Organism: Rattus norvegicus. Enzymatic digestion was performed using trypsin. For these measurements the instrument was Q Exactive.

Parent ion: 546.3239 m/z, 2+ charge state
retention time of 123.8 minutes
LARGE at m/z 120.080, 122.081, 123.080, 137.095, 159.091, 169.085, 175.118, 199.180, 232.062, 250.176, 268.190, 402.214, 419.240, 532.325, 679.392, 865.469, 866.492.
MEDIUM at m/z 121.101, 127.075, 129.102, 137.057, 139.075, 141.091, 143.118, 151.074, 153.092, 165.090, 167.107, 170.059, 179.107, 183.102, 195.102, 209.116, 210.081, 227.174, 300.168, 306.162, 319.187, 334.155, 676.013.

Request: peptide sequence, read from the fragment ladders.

Neutral mass 1090.633 Da (precursor m/z 546.3239, 2+).

y fragments, read from the C-terminus, starting with one water and one proton (19.018):
y1 175.118: +156.100 = R
y3 419.240: +244.122 = a gap (could be F + P, or L/I + M, in either order)
y4 532.325: +113.085 = L/I
y5 679.392: +147.067 = F
y6 865.469: +186.077 = W
From the final y ion to the full peptide (MH+): 226.17 = possibly L/I + L/I

The steps fix [gap 226.17]WFL[gap 244.122]R, where a mass stands for residues that they leave open. Mass does not tell L from I, so L stands for either.

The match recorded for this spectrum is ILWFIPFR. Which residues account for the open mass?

- IL: calculated 226.168, observed 226.17
- PF: calculated 244.121, observed 244.122
Total: 1090.633 Da calculated, 1090.633 Da from the precursor.

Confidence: 0.99
Fragment annotation: [(175.118, "y1+"), (419.240, "y3+"), (532.325, "y4+"), (679.392, "y5+"), (865.469, "y6+"), (227.174, "b2+"), (402.214, "y3-NH3+"), (199.180, "a2+"), (300.168, "internal LW"), (306.162, "internal WF-CO"), (334.155, "internal WF"), (120.080, "immonium F"), (159.091, "immonium W")]